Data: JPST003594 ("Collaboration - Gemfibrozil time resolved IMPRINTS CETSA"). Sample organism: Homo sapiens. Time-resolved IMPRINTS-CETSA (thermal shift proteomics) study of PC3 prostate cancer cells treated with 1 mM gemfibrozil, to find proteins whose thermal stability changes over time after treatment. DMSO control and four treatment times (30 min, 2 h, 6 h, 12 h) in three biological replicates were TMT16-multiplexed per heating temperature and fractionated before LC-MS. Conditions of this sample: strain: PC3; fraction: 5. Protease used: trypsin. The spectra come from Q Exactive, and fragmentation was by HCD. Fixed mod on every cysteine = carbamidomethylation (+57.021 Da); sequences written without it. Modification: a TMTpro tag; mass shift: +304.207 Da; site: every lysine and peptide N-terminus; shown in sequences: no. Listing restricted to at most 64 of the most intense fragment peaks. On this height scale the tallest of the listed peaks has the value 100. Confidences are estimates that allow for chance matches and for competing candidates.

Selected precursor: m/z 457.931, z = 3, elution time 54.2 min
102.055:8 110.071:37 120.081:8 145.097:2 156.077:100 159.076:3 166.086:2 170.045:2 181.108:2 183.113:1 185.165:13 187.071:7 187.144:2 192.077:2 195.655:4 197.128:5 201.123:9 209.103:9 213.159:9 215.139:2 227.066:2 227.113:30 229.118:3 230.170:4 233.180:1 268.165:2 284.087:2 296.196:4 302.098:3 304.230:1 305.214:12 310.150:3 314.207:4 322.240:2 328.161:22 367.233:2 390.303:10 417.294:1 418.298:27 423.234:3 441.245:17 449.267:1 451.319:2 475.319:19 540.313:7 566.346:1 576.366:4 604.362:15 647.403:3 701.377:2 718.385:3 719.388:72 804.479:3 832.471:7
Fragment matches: 156.08 (y1 +H), 227.11 (y2 +A), 328.16 (y3 +T), 441.25 (y4 +I), 540.31 (y5 +V), 418.30 (b1 +L), 475.32 (b2 +G), 604.36 (b3 +E), 719.39 (b4 +D), 832.47 (b5 +I), 209.10 (y2-H2O), 310.15 (y3-H2O), 423.23 (y4-H2O), 701.38 (b4-H2O), 390.30 (a1), 576.37 (a3), 804.48 (a5), 159.08 (GE-CO internal), 185.17 (IV-CO internal), 187.07 (GE internal), 187.14 (IT-CO internal), 197.13 (IT-H2O internal), 201.12 (DI-CO internal), 213.16 (IV internal), 215.14 (IT internal), 229.12 (DI internal), 284.09 (GED-H2O internal), 296.20 (VIT-H2O internal), 302.10 (GED internal), 314.21 (VIT internal), 102.06 (Imm-E), 110.07 (Imm-H), 305.21 (cleaved tag)
Candidate sequences:
* LGEDIVITAH (prob. 0.99)
Mods: only the fixed ones
Formula: C55[13C]7H103N13[15N]2O19
Source protein: Acyl-coenzyme A thioesterase 13 (ACOT13, Q9NPJ3)
Taxon: Homo sapiens
Measured neutral mass: 1370.771 Da